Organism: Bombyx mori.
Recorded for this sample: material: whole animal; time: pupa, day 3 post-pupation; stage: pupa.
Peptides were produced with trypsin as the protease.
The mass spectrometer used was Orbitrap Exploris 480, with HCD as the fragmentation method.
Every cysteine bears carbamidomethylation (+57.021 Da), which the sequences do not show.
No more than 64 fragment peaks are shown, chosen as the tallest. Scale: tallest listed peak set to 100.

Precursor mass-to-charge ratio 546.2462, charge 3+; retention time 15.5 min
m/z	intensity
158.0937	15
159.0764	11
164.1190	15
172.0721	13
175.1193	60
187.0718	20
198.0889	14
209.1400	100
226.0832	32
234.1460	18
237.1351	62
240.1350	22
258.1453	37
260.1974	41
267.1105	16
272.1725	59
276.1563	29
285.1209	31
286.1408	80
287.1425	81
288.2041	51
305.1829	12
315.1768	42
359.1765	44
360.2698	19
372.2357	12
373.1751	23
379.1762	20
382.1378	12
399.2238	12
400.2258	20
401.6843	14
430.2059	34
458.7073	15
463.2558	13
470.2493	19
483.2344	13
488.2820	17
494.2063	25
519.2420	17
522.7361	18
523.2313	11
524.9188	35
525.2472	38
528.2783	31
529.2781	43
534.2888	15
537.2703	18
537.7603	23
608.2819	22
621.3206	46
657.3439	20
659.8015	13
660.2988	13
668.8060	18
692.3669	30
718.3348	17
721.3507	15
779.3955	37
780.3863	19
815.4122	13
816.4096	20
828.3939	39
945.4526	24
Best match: HVEGQGHGNQVN[+0.9840]GM[+15.9949]R
Match confidence: high
Explained intensity: 37%
Protein match: Actin-interacting protein 1 (A0A8R2AI39)
Measured neutral mass: 1635.717 Da
Residues whose order the peaks leave open: H1-V2, E3-G6, G13-M14
Annotation:
y1-NH3 158.09
y1 175.12
a2 209.14
b2 237.14
int(VEG) 286.14
y3-CH4SO 315.18
b7++ 373.18
y3 379.18
b8++ 401.68
y4-CH4SO 430.21
b9++ 458.71
y4 494.21
b10++ 522.74
parent-CH4SO+++ 524.92
y5-CH4SO 529.28
b6 608.28
y8-CH4SO 828.39